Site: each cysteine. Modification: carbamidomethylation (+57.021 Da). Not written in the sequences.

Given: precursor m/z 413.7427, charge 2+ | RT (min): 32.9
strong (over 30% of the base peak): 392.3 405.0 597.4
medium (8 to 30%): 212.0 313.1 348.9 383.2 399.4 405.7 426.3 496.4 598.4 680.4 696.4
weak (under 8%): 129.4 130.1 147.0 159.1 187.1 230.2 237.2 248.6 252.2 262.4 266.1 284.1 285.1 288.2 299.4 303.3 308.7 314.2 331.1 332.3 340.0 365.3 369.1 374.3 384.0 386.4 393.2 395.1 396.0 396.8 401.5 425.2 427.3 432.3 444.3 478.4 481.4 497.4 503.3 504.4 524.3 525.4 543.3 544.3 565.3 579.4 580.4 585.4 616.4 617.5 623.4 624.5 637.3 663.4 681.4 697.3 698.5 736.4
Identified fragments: 597.4 [y5]; 405.0 [p-H2O^2+]; 383.2 [y3]; 348.9 [y6^2+]; 496.4 [y4]; 598.4 [y5 isotope]; 680.4 [b6]; 212.0 [b2-H2O]; 405.7 [p-NH3^2+]; 696.4 [y6]; 426.3 [b4-H2O]; 313.1 [b3-H2O]; 579.4 [y5-H2O]; 284.1 [y2]; 331.1 [b3]; 147.0 [y1]; 299.4 [y5^2+]; 266.1 [y2-H2O]; 230.2 [b2]; 497.4 [y4 isotope]; 543.3 [b5]; 365.3 [y3-H2O]; 681.4 [b6 isotope]; 444.3 [b4]; 303.3 [a3]; 697.3 [y6 isotope]; 580.4 [y5-H2O isotope]; 427.3 [b4-H2O isotope]; 544.3 [b5 isotope]
Proposed sequence: (carb)-SVTLVHK
Chance of being right: 85%
Not ruled out: something else, 15%
Mods: carbamylation on the N-terminus; Molecular formula: C36H63N11O11; Mass error: -0.0 ppm; Bonds covered: 6 of 6; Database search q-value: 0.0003; Source protein: Isocitrate dehydrogenase [NADP] (icd, P39126); Stretches of unproven order: none

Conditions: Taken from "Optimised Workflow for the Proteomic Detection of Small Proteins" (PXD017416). The sample was sourced from Bacillus subtilis subsp. subtilis str. 168. Conditions of this sample: strain: 168 trp+; material: cells; extract: Lys-C digest; method: LTQ Orbitrap Elite, CID. Fragmentation = CID. Fragments were measured at unit resolution, so match them within 0.5 m/z.